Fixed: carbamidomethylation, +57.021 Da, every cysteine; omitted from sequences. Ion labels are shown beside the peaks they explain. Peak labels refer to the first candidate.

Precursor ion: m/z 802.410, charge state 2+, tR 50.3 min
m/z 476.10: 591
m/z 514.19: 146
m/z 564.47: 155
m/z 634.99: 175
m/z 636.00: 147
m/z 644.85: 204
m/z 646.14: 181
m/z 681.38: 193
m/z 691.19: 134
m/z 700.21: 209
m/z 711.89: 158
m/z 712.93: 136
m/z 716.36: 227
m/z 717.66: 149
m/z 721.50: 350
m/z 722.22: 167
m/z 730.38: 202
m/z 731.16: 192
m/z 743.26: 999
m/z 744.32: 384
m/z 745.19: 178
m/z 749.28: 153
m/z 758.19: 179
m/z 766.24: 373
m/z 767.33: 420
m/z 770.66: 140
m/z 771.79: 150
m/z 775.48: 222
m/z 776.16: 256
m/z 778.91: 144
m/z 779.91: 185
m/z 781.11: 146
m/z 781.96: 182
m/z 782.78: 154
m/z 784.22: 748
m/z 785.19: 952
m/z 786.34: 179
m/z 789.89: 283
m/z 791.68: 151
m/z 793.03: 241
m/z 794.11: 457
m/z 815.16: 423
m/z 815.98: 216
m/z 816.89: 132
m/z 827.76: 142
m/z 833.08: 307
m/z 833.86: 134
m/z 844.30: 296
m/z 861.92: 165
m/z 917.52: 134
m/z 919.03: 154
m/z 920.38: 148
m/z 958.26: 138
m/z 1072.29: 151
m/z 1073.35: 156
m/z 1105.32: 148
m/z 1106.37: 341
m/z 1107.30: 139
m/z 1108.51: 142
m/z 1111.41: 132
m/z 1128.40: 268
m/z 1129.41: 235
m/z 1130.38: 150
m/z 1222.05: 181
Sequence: unidentified
Neutral mass: 1602.805 Da

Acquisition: Proteins were subjected to digestion with trypsin. Fragmentation was done with CID. Fragment tolerance: 0.5 m/z.